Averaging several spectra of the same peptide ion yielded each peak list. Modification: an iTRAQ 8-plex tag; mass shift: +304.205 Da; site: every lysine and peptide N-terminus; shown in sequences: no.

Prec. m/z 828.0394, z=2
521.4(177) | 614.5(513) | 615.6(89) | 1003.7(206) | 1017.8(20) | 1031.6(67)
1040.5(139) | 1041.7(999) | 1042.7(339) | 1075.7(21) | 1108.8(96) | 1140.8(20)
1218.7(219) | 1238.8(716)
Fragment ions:
y7	1041.7
y7^2+	521.4
y8 +V	1140.8
b3 +LPV	614.5
b3 13C	615.6
y7 13C	1042.7
Leading candidate: LPVPPVTVPK 60%

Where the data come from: The biological material was derived from Arabidopsis thaliana. Fragmentation type: CID. Fragment tolerance: 0.5 m/z.